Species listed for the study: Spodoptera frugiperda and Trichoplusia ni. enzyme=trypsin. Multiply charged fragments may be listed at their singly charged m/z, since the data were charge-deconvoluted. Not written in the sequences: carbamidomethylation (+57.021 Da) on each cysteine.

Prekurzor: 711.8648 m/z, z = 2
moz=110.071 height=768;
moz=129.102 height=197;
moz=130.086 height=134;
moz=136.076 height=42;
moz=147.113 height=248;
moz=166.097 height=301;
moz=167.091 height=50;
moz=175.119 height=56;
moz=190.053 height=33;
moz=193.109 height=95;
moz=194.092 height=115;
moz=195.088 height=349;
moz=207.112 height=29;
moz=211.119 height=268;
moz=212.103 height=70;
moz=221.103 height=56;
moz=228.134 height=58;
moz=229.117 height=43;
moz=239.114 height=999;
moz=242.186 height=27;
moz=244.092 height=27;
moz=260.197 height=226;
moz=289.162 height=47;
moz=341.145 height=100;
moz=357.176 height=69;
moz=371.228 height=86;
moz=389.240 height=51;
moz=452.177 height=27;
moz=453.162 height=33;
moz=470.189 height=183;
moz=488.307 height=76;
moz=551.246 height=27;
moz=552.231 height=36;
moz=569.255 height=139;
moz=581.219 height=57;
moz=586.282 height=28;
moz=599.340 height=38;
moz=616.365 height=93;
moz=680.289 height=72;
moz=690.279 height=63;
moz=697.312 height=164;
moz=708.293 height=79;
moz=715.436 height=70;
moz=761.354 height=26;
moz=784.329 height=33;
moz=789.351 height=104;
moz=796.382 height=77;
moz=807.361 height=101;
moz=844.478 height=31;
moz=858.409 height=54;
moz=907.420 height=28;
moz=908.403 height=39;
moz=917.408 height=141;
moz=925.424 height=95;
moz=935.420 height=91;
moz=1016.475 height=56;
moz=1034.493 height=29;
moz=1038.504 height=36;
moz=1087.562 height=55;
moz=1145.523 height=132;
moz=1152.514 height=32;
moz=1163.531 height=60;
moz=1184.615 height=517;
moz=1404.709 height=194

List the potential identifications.
HTPNEEVQVEIK
Certainty: 99%

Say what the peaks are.
147.113: y1, 260.197: y2, 389.240: y3, 488.307: y4, 616.365: y5, 715.436: y6, 844.478: y7, 1087.562: y9, 1184.615: y10, 239.114: b2, 708.293: b6, 807.361: b7, 935.420: b8, 1034.493: b9, 1163.531: b10, 129.102: y1-H2O, 130.086: y1-NH3, 242.186: y2-H2O, 371.228: y3-H2O, 599.340: y5-NH3, 221.103: b2-H2O, 690.279: b6-H2O, 789.351: b7-H2O, 917.408: b8-H2O, 1016.475: b9-H2O, 1145.523: b10-H2O, 211.119: a2, 907.420: a8, 212.103: int PN, 228.134: int VQ, 229.117: int EV, 244.092: int NE, 341.145: int PNE, 357.176: int EVQ, 470.189: int PNEE, 569.255: int PNEEV, 697.312: int PNEEVQ, 110.071: H immonium

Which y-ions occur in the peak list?
y1, y2, y3, y4, y5, y6, y7, y9 and y10.

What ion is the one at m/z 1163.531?
At m/z 1163.531 the ion is b10, which denotes the first 10 residues (HTPNEEVQVE), charge 1+.

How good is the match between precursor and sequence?
The m/z should be 711.8648 in theory, so the error is 0.0 ppm.